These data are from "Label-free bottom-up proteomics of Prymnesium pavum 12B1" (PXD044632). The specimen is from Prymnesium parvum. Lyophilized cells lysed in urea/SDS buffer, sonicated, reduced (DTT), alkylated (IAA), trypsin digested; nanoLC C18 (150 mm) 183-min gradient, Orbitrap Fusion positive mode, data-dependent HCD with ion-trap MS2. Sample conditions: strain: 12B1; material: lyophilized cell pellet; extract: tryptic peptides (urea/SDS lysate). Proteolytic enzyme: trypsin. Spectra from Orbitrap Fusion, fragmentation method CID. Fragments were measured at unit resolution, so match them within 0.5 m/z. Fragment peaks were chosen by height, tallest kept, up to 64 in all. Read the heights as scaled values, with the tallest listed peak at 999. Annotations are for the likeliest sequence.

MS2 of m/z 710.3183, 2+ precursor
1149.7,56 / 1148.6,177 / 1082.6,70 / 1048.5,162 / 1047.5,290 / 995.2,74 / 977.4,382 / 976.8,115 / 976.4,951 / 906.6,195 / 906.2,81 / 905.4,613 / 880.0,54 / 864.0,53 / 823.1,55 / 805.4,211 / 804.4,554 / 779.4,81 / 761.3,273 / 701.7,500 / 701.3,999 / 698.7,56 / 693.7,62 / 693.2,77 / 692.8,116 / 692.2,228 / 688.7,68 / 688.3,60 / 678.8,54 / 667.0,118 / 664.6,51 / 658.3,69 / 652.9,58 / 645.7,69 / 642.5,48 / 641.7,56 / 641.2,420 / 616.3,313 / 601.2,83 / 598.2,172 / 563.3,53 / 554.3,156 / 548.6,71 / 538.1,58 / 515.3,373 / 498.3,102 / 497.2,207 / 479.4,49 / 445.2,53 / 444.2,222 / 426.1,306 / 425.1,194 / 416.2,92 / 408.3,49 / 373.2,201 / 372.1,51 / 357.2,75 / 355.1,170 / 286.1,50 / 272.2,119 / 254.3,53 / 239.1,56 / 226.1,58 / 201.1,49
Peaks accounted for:
m/z 701.3: p-H2O 2+
m/z 976.4: y8
m/z 905.4: y7
m/z 804.4: y6
m/z 641.2: y5
m/z 515.3: b6
m/z 616.3: b7
m/z 1047.5: y9
m/z 761.3: b8-H2O
m/z 444.2: b5
m/z 805.4: y6 iso1
m/z 497.2: b6-H2O
m/z 373.2: b4
m/z 425.1: y3
m/z 1148.6: y10
m/z 355.1: b4-H2O
m/z 1048.5: y9 iso1
m/z 554.3: y4
m/z 272.2: b3
m/z 667.0: y12 2+
m/z 416.2: a5
m/z 779.4: b8
m/z 1082.6: b11
m/z 1149.7: y10 iso1
m/z 445.2: b5 iso1
m/z 201.1: b2
m/z 408.3: y3-NH3
Leading candidate: SP(+15.99)ATAATYSESYR
Estimated probability: 90%
Lower-ranked matches: none
Modifications: oxidation on P2
Chemical formula: C60H90N16O24
Calculated monoisotopic mass: 1418.6314 Da
Share of listed intensity explained: 65%
Bonds covered: 11 of 12
Protein: At4g15545-like C-terminal domain-containing protein (AB1Y20_017622, A0AB34JNP7)
Protein's organism: Prymnesium parvum
Neutral mass: 1418.622 Da
Order taken from the database: Y12-R13